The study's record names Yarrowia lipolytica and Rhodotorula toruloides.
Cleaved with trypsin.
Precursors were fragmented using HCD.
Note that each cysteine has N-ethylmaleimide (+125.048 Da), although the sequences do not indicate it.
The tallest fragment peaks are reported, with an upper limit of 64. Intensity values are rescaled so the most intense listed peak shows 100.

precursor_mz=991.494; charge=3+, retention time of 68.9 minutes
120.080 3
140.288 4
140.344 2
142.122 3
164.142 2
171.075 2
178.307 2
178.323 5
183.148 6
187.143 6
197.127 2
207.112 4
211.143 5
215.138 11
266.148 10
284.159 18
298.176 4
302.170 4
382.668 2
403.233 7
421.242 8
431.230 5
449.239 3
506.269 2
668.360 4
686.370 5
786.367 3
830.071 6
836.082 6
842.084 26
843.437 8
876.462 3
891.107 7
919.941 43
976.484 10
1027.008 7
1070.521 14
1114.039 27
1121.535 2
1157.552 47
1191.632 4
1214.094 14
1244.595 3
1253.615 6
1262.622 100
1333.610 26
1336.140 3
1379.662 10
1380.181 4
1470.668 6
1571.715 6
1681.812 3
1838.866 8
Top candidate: ITSFPLSSSTLPAVTHPDYDQQAAAQAR
Chance of being right: 99%
Mods: none
Theoretical neutral mass: 2971.4676 Da
Intensity explained: 79%
Backbone bonds with an ion: 15 of 27
Protein match: RGS domain-containing protein (FGENESH: predicted gene_10.241, A0A0K3CKQ8)
Protein's organism: Rhodotorula toruloides
Residues whose order the peaks leave open: I1-T2, P12-V14, P17-D18, Y19-D20, Q21-R28
Peak labels: y8 at 843.437 | y10 at 1121.535 | y12 at 1333.610 | y13 at 1470.668 | y14 at 1571.715 | y14^2 at 786.367 | y17 at 1838.866 | y17^2 at 919.941 | y18^2 at 976.484 | y19^2 at 1027.008 | y20^2 at 1070.521 | y21^2 at 1114.039 | y22^2 at 1157.552 | y23^2 at 1214.094 | y24^2 at 1262.622 | y25^3 at 891.107 | y26^2 at 1379.662 | b2 at 215.138 | b3 at 302.170 | b4 at 449.239 | y24-18^2 at 1253.615 | b2-18 at 197.127 | b3-18 at 284.159 | b4-18 at 431.230 | a2 at 187.143 | a4 at 421.242 | PL-28 internal at 183.148 | PL internal at 211.143 | PLS internal at 298.176 | PAVTH internal at 506.269 | Imm-F at 120.080